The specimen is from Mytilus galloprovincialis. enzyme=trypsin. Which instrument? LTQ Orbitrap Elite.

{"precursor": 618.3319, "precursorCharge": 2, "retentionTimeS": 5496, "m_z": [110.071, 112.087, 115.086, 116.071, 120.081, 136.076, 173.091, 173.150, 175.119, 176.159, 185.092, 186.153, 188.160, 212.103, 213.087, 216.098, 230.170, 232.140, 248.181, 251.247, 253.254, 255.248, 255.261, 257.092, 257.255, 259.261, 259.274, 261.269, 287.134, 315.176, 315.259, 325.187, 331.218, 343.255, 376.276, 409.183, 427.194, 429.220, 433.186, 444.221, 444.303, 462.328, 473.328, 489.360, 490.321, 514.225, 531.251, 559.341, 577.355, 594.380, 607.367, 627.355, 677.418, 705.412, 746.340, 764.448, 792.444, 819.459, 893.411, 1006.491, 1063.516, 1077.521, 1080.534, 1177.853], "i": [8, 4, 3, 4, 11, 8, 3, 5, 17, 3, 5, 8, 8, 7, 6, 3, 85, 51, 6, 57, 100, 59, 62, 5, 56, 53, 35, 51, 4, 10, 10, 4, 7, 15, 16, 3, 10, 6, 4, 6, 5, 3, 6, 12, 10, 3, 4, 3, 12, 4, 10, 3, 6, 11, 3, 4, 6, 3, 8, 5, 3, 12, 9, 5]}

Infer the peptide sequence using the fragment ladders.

The precursor at m/z 618.3319, charge 2+, has a neutral mass of 1234.649 Da.

y ions: C-terminus first, starting mass water plus a proton (19.018):
y1 175.119: +156.101 = R
y2 232.140: +57.021 = G
y4 444.221: +212.081 = a mass that would fit D + P
y5 531.251: +87.030 = S
y7 746.340: +215.089 = a mass that would fit N + T, or Q + S
y8 893.411: +147.071 = F
Final y -> MH+: 342.25 = L/I with the terminal +229.16

The b series goes from the N-terminus, and its starting value is a proton (1.007):
b1 343.255: +342.248 = L/I with the terminal +229.16
b2 490.321: +147.066 = F
b3 577.355: +87.034 = S
b4 705.412: +128.057 = Q
b5 792.444: +87.032 = S

These steps get as far as (+229.16)-LFSQS[212.081 Da]GR, leaving the gaps open. L stands for leucine or isoleucine, which have the same mass.

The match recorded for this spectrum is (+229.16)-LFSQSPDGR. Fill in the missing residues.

PD weighs 212.080, for the gap of 212.081.
Total: 1234.651 Da calculated, 1234.649 Da from the precursor.

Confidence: 99%
Interpreted peaks: tag ion 230.170; y2 232.140; y1 175.119; b1 343.255; b3 577.355; imm F 120.081; b4 705.412; y4-NH3 427.194; a1 315.259; b2 490.321; y8 893.411; b5 792.444; y4 444.221; a4 677.418; y5 531.251; imm R-NH3 112.087; a5 764.448; y7 746.340; y5-NH3 514.225; a2 462.328; b3-H2O 559.341